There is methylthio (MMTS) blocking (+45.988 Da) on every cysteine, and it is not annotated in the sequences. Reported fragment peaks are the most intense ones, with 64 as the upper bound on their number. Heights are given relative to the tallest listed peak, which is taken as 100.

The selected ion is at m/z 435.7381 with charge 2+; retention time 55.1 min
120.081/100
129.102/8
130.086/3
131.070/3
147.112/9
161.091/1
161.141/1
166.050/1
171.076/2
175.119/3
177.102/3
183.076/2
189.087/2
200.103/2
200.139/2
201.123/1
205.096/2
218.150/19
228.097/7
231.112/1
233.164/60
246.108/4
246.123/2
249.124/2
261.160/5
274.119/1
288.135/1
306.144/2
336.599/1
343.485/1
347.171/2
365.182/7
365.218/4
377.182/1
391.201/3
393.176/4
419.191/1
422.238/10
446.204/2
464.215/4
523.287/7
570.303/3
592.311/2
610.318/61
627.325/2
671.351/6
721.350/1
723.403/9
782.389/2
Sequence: FISTGFAK
Est. probability: 99%
Other contenders: none
Modifications: none
Precursor error: -3.5 ppm
Share of listed intensity explained: 86%
Backbone bonds with an ion: 7 of 7
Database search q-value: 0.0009
Source protein: Mg-protoporphyrin IX chelatase (AXG93_93s1460, A0A176WSA2)
Protein positions: 731-738
Stretches of unproven order: none
Fragment matches:
- immonium F, 120.081
- y1-H2O+, 129.102
- y1-NH3+, 130.086
- y1+, 147.112
- ST-CO internal, 161.091
- ST-H2O internal, 171.076
- GF-CO internal, 177.102
- ST internal, 189.087
- y2-H2O+, 200.139
- y2-NH3+, 201.123
- GF internal, 205.096
- y2+, 218.150
- STG-H2O internal, 228.097
- a2+, 233.164
- STG internal, 246.108
- b2+, 261.160
- TGF-H2O internal, 288.135
- TGF internal, 306.144
- y3+, 365.218
- TGFA internal, 377.182
- STGF internal, 393.176
- y4+, 422.238
- y5+, 523.287
- y6-H2O+, 592.311
- y6+, 610.318
- y7+, 723.403

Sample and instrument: Organism of origin: Marchantia polymorpha. Proteins were digested with trypsin. The mass spectrometer used was Orbitrap Exploris 480, with HCD as the fragmentation method.